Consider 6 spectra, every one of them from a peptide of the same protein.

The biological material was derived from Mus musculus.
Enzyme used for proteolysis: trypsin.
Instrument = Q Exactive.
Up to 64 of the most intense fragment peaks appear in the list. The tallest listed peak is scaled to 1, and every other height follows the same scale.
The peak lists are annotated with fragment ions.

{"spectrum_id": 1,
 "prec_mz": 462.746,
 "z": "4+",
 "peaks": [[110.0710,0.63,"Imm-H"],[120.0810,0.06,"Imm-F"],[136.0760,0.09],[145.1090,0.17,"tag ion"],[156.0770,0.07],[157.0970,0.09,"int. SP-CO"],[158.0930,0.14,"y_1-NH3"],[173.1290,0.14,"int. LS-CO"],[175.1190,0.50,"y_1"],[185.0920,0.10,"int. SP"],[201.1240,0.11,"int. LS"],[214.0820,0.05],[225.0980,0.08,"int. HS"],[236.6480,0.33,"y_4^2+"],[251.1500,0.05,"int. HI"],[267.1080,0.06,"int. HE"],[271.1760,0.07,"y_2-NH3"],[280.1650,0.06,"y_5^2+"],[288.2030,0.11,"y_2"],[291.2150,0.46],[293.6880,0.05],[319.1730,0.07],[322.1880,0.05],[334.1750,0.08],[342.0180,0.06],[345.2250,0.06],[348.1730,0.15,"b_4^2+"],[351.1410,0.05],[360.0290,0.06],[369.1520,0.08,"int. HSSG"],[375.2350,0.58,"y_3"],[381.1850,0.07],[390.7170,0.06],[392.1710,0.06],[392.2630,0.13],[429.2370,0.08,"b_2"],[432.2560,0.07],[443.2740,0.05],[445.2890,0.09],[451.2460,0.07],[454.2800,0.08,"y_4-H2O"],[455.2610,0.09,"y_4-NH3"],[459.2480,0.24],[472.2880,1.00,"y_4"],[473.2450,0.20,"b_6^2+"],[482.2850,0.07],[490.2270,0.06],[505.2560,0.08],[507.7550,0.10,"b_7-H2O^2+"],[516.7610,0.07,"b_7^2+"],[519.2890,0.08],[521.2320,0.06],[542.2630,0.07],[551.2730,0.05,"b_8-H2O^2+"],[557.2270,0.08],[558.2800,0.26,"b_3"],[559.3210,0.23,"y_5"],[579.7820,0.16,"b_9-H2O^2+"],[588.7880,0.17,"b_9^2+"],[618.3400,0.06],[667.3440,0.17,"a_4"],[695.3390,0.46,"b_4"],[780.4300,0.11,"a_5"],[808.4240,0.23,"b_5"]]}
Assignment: [+144.1021]-FHEHIHSSGLSPSLR - confident, 99%

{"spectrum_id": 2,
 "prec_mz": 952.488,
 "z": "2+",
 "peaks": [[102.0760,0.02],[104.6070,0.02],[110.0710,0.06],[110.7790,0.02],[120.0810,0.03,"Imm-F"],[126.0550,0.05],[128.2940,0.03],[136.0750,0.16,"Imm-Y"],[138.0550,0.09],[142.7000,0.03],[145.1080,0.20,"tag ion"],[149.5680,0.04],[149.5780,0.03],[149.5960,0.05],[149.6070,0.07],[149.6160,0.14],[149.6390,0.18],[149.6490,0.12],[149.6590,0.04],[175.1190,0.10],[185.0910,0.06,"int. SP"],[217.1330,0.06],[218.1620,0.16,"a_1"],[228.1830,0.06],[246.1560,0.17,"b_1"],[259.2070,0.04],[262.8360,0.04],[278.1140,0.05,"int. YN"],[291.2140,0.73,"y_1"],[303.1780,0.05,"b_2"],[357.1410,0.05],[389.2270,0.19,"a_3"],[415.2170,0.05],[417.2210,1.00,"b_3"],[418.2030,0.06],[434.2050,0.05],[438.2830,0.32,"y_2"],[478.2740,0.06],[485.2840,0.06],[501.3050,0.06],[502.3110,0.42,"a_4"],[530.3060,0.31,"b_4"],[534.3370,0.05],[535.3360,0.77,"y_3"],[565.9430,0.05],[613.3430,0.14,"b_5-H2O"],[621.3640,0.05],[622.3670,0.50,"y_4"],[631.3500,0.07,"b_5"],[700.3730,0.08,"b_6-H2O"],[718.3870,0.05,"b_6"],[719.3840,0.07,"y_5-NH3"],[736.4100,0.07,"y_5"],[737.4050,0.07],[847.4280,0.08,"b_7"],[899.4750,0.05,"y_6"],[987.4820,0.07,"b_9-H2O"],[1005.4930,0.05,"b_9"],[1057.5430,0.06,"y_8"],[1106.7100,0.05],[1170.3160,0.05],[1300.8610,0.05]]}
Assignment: [+144.1021]-TGNITSEGTYNSPFK[+144.1021] - confident, 99%

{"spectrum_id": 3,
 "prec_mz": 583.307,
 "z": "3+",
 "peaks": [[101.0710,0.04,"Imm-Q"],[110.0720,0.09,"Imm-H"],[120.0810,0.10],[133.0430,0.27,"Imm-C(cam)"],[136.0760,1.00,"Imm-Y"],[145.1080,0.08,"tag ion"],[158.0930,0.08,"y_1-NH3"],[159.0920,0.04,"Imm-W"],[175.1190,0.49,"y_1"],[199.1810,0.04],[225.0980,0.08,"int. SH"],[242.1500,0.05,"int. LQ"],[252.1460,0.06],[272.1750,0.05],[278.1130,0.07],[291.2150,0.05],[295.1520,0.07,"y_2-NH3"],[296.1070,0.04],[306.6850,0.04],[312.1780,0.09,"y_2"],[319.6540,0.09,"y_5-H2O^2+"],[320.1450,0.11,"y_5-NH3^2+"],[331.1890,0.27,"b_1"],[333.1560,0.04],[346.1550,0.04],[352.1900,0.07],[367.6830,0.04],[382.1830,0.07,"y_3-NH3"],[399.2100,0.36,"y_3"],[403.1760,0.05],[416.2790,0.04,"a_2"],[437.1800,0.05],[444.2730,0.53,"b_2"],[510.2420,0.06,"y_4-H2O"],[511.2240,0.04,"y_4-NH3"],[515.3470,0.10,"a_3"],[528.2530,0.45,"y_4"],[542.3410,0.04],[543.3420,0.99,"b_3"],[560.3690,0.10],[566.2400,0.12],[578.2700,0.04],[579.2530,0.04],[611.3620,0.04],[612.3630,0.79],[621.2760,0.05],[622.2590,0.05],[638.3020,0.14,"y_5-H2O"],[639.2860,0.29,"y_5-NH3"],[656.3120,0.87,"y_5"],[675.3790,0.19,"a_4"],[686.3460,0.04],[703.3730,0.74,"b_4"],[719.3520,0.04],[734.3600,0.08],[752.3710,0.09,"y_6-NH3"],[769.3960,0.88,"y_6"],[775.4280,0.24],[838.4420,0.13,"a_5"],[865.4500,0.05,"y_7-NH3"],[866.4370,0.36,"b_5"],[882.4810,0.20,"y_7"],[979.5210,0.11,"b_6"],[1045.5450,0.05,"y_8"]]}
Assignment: [+144.1021]-WLVC[+57.0215]YLLQESHR - confident, 99%

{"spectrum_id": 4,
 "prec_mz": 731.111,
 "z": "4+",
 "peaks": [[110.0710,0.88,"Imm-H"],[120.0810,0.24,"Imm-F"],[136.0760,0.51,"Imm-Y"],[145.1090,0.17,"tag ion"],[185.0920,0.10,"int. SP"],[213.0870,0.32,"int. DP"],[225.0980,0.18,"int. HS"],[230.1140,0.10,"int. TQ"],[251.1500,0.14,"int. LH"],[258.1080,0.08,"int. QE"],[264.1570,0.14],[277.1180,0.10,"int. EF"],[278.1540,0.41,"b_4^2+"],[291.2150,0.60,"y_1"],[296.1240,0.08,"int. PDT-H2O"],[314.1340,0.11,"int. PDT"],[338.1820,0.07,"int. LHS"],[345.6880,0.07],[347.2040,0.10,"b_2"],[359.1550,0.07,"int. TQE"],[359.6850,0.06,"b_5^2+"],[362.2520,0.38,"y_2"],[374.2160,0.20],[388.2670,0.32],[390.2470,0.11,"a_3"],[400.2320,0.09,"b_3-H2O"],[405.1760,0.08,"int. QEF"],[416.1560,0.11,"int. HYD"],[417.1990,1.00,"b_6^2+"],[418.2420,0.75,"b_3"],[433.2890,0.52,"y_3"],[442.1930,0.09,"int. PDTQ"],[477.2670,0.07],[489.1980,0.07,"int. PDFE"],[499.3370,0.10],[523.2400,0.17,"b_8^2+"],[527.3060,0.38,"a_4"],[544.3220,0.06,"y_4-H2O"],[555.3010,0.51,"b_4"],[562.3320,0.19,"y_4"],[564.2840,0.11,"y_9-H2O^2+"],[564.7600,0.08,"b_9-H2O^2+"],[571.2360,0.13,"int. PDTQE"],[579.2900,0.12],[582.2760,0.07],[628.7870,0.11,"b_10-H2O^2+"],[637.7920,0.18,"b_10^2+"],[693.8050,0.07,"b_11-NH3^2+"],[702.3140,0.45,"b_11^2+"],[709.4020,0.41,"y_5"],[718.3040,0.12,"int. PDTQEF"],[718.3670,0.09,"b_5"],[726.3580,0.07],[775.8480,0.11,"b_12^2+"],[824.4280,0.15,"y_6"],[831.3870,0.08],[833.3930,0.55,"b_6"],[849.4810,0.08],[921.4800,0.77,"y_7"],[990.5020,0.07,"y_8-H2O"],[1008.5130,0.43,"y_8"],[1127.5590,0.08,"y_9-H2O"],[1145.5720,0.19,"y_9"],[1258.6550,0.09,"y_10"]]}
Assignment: [+144.1021]-TTAHYDPDTQEFILHSPDFEAAK[+144.1021] - confident, 99%

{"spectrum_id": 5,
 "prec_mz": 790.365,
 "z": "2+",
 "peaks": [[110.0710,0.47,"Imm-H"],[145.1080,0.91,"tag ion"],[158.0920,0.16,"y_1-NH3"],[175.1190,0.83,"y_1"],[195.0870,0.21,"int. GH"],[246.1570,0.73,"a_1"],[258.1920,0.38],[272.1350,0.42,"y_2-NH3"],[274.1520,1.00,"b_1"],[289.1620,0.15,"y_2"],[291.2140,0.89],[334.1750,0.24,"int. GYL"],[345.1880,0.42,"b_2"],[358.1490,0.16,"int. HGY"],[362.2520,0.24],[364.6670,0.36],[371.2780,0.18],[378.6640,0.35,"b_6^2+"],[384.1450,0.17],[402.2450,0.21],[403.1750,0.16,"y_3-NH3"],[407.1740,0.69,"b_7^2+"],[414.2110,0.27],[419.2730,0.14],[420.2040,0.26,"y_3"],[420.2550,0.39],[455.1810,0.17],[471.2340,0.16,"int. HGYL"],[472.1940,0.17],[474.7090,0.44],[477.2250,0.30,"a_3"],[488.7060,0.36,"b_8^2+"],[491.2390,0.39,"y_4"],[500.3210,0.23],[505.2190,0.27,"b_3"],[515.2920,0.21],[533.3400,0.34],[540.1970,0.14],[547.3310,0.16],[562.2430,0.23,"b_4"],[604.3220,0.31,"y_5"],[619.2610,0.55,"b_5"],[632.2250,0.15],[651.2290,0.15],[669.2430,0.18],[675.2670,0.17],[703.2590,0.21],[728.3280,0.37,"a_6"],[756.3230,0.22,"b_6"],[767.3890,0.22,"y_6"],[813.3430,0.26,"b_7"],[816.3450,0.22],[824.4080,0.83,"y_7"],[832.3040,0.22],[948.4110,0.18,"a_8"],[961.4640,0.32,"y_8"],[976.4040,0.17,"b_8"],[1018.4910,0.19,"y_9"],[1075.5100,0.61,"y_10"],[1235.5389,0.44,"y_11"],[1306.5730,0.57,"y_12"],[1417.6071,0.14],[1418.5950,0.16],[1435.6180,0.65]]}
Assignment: [+144.1021]-EAC[+57.0215]GGHGYLAMNR - confident, 99%

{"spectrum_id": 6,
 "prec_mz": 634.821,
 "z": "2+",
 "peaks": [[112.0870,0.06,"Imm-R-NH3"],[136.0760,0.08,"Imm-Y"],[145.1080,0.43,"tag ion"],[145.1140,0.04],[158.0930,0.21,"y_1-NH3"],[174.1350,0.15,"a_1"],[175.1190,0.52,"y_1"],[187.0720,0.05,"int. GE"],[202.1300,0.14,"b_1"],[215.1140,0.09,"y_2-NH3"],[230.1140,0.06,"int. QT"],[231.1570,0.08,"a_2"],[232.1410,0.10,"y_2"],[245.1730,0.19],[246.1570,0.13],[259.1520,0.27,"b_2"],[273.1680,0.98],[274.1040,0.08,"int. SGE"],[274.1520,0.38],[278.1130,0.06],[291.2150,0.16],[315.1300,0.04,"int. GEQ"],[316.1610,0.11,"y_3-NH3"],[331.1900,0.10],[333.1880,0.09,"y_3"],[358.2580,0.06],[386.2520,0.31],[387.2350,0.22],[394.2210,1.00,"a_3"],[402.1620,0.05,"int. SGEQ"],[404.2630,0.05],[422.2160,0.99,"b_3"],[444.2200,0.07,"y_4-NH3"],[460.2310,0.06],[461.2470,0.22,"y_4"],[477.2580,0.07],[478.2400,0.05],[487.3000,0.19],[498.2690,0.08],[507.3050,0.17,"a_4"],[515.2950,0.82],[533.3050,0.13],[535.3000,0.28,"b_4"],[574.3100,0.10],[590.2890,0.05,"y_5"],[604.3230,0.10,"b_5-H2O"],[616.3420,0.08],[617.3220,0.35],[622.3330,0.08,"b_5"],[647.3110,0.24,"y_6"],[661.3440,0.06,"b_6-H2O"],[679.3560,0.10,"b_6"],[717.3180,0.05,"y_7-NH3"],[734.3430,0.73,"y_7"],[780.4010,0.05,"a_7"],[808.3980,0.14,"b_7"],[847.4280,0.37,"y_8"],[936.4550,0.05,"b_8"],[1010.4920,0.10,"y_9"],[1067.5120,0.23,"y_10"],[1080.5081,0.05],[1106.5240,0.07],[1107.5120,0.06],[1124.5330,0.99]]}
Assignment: [+144.1021]-GGYISGEQTGR - confident, 99%

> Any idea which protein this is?
Peroxisomal acyl-coenzyme A oxidase 3 (Acox3, Q9EPL9).

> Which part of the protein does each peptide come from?
TTAHYDPDTQEFILHSPDFEAAK (172-194), TGNITSEGTYNSPFK (277-291), EACGGHGYLAMNR (424-436), WLVCYLLQESHR (520-531), FHEHIHSSGLSPSLR (571-585), GGYISGEQTGR (610-620).

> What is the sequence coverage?
The peptides include 89 of the 700 residues of the protein (13%).